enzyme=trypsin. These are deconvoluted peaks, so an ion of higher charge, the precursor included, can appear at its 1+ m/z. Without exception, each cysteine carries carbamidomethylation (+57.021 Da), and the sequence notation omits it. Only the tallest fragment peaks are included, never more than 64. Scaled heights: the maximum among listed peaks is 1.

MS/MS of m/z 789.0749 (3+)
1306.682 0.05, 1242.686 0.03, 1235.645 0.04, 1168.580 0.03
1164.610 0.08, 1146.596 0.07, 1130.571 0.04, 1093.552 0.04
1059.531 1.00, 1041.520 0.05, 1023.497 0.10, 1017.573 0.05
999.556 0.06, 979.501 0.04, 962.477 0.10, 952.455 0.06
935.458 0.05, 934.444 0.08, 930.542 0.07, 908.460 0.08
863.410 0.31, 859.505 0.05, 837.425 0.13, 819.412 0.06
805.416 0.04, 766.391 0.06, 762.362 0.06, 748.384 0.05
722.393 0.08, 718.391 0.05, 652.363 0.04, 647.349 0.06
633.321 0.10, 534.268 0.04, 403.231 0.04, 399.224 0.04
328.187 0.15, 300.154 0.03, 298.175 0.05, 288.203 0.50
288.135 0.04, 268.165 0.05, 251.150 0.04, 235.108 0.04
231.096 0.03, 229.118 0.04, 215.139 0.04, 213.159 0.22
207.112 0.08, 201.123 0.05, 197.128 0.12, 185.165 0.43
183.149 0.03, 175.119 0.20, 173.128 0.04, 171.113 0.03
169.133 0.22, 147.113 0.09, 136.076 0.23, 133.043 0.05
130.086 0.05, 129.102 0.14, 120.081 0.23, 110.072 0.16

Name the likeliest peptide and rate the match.
VLDAPIHLASM(ox)AAPVTETEDLR, 99%

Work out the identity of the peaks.
110.072: H immonium, 169.133: PV-CO internal, 173.128: VT-CO internal, 175.119: y1, 185.165: a2, 197.128: PV internal, 201.123: VT internal, 213.159: b2, 229.118: LD internal, 231.096: TE internal, 251.150: IH internal, 268.165: APV internal, 288.203: y2, 298.175: PVT internal, 300.154: LDA internal, 328.187: b3, 399.224: b4, 403.231: y3, 633.321: y5, 762.362: y6, 859.505: b8, 863.410: y7, 908.460: b18-H2O^2, 930.542: b9, 962.477: y8, 999.556: b10-H2O, 1017.573: b10, 1041.520: y9-H2O, 1059.531: y9, 1130.571: y10, 1146.596: b11-H2O, 1164.610: b11, 1235.645: b12, 1242.686: b13-CH4SO, 1306.682: b13

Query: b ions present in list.
b2, b3, b4, b8, b9, b10, b11, b12 and b13.

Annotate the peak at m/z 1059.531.
m/z 1059.531 is labelled y9, which refers to the last 9 residues (PVTETEDLR), charge 1+.

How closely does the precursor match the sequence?
The error is +1.4 ppm, given a calculated m/z of 789.0738.

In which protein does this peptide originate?
ATP-binding cassette sub-family F member 3 (LOC118267339, A0A9R0D1U9, Spodoptera frugiperda), residues 84 to 105 (not unique: other genes encoding it, 1).